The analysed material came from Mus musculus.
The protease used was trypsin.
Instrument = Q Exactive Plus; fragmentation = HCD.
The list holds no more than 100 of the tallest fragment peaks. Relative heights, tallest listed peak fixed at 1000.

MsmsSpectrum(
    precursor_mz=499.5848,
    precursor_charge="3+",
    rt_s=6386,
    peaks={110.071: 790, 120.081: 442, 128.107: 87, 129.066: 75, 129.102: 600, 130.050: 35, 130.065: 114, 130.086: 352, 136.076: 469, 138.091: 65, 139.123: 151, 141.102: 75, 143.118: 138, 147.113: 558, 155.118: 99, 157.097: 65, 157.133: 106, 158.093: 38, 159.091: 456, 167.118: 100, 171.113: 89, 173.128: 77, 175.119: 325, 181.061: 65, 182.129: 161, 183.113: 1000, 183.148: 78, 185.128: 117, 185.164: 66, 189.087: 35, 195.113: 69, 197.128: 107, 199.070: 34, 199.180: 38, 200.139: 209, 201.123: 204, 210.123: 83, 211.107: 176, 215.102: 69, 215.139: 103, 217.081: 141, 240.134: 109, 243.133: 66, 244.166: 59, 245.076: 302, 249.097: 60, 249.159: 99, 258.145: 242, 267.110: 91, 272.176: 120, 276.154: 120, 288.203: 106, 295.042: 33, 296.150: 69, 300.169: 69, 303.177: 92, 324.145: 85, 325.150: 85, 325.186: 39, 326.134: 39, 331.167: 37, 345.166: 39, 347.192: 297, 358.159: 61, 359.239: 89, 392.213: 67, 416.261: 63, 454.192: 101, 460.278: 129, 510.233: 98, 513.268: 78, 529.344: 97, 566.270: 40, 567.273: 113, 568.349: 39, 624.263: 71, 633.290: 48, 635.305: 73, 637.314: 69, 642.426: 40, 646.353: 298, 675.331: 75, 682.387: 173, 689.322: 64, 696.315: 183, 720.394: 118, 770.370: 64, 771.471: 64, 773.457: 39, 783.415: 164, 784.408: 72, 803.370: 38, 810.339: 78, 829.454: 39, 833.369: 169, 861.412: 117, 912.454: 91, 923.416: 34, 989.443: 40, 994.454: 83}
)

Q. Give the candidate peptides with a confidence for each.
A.
1. QVDELEHWIAEK [99%]

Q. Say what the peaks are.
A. 110.071 is immonium H, 129.102 is y1-18, 147.113 is y1, 159.091 is immonium W, 130.086 is y1-17, 646.353 is y5, 347.192 is y3, 258.145 is y2-18, 200.139 is a2, 696.315 is b6-18, 211.107 is b2-17, 833.369 is b7-18, 783.415 is y6, 460.278 is y4, 276.154 is y2, 567.273 is b5-18, 454.192 is b4-18, 510.233 is b8-18^2+, 912.454 is y7, 325.150 is b3-18, 210.123 is b2-18, 513.268 is y8^2+, 635.305 is y10^2+, 392.213 is y6^2+, 358.159 is int. DEL, 566.270 is int. LEHW, 326.134 is b3-17